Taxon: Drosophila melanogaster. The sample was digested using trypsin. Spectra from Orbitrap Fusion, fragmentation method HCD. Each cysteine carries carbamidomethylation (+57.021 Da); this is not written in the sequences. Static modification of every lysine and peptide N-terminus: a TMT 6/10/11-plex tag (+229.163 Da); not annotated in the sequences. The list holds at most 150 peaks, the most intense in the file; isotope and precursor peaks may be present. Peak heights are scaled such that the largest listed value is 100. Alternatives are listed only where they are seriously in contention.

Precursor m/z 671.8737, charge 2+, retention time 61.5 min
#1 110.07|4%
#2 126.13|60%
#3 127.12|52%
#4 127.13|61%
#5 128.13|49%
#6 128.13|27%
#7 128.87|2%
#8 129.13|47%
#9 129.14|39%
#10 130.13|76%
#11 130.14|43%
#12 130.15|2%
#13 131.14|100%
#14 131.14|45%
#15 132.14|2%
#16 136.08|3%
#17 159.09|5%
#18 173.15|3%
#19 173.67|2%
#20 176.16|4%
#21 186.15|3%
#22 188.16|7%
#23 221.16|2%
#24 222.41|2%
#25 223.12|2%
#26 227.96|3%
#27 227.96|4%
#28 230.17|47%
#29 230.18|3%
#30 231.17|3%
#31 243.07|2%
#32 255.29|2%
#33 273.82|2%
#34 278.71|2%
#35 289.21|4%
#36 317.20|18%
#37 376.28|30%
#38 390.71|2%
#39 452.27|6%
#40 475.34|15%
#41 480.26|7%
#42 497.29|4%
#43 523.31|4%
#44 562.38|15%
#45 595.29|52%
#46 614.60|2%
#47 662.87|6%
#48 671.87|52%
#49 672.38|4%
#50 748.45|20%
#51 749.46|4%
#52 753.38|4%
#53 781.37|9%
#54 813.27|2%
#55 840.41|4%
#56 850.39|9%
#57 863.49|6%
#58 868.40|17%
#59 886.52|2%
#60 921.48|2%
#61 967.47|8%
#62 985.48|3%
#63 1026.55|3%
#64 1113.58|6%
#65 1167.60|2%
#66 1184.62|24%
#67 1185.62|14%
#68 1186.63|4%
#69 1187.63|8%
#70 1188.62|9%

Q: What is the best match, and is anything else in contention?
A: SYN(deam)WSVK (prob. 99%)

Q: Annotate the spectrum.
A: tag reporter (126.13), tag reporter (127.12), tag reporter (127.13), tag reporter (128.13), tag reporter (128.13), tag reporter (129.13), tag reporter (129.14), tag reporter (130.13), tag reporter (130.14), tag reporter (130.15), tag reporter (131.14), tag reporter (131.14), tag reporter isotope (132.14), imm. Y (136.08), imm. W (159.09), intact tag (230.17), intact tag isotope (231.17), a1 (289.21), b1 (317.20), y1 (376.28), a2 (452.27), y2 (475.34), b2 (480.26), y3 (562.38), b3 (595.29), precursor-H2O^2 (662.87), precursor^2 (671.87), precursor^2 isotope (672.38), y4 (748.45), y4 isotope (749.46), b4 (781.37), a5 (840.41), b5-H2O (850.39), y5 (863.49), b5 (868.40), b6 (967.47), y6 (1026.55)

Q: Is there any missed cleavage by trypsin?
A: No site was missed.